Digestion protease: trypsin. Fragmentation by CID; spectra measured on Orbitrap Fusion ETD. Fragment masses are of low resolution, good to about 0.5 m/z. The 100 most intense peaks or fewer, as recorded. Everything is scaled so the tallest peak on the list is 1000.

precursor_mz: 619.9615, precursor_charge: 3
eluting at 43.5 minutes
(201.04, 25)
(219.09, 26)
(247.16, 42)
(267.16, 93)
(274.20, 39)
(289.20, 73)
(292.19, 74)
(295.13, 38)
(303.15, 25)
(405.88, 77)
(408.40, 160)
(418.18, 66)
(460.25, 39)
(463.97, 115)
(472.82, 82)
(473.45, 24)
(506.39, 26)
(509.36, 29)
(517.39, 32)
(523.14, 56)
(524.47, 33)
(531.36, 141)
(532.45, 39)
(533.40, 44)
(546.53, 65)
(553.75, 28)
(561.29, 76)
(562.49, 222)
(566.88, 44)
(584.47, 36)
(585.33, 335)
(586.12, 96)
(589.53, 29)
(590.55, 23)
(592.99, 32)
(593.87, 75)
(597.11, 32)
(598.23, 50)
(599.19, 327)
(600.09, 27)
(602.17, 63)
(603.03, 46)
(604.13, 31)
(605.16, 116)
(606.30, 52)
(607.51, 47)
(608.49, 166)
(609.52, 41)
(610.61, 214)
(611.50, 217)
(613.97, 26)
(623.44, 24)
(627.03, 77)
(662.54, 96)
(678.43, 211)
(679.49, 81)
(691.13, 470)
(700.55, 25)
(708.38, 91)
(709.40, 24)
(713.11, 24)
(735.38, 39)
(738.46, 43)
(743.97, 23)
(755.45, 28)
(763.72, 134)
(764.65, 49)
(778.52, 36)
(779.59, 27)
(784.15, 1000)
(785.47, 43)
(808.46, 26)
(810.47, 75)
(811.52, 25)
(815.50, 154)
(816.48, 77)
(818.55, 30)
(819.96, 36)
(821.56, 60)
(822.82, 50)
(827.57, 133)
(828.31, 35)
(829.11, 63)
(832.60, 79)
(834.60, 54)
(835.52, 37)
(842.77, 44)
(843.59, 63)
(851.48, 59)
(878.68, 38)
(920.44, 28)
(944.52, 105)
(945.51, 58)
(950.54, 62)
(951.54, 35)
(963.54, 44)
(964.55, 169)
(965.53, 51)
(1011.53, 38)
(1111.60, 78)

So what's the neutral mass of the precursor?
Applying (m/z − 1.00728) × 3 yields 1856.863 Da.

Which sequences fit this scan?
[Carbamidomethyl]-FSWGAEGQKPGFGYGGR
Match probability: 0.85
Also possible: none close

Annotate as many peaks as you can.
289.20,y3+
292.19,b2+
509.36,y5+
562.49,y11++
662.54,y13++
691.13,y14++
735.38,b6+
784.15,y15++
810.47,y8+
811.52,y8+ M+1
827.57,y16++
920.44,b8+